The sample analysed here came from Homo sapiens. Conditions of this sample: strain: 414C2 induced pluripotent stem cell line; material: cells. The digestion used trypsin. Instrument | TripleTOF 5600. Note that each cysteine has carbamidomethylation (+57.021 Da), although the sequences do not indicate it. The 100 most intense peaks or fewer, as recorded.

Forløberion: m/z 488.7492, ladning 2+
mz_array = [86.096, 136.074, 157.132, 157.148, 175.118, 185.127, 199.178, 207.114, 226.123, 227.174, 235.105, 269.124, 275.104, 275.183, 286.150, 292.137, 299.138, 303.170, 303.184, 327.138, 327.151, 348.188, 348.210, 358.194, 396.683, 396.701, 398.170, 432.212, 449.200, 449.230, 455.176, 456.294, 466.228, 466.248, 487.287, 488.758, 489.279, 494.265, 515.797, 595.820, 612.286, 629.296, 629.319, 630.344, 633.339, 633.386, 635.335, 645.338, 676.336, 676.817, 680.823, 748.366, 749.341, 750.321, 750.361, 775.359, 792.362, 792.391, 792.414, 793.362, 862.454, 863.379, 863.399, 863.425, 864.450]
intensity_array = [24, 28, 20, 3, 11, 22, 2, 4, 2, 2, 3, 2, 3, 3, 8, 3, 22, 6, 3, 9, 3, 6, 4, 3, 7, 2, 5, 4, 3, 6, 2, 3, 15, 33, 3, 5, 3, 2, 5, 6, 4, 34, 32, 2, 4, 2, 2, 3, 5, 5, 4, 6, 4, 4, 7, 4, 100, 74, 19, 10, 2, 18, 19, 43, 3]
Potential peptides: {"LAYYYQR": 0.98}
Modified residues: none | Molecular formula: C47H65N11O12 | Calculated monoisotopic mass: 975.4814 Da | Explained intensity: 48% | Cleavages seen: 6 of 6 | From protein: Signal recognition particle subunit SRP54 (SRP54, P61011) | Residues: 121-127 | Observed mass: 975.484 Da
Ions assigned:
86.096 imm. L/I
136.074 imm. Y
157.132 a2
175.118 y1
185.127 b2
235.105 internal-AY
286.150 y2-NH3
303.170 y2
348.188 b3
396.683 y5^2
398.170 internal-AYY
432.212 y6^2
466.248 y3
612.286 y4-NH3
629.296 y4
792.362 y5
793.362 y5+i
863.399 y6